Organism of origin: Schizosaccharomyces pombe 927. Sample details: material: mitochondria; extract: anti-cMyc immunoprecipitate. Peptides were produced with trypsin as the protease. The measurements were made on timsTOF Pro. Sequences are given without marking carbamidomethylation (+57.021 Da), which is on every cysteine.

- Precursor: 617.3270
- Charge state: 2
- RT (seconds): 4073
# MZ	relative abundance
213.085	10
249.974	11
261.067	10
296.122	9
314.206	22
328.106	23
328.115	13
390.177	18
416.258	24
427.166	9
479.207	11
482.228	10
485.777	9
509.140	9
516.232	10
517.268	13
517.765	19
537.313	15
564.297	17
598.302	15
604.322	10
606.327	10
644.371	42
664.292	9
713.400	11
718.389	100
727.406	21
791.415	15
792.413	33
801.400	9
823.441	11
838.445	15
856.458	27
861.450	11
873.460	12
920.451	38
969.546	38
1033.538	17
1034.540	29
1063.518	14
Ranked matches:
#1 TVLEM[Oxidation]LDLQR | 0.99
Modified residues: oxidation on M5; Share of listed intensity explained: 26%; Protein: Oxysterol-binding protein homolog C2F12.05c (SPBC2F12.05c, O14340); Residues: 457-466; Species: Schizosaccharomyces pombe; Measured neutral mass: 1232.639 Da; Order not shown by the fragments: T1-V2, L6-D7, L8-R10
Annotated peaks: 314.206 b3 | 416.258 y3 | 517.268 y8(2+) | 644.371 y5 | 727.406 y6-CH4SO | 791.415 y6 | 920.451 y7 | 1033.538 y8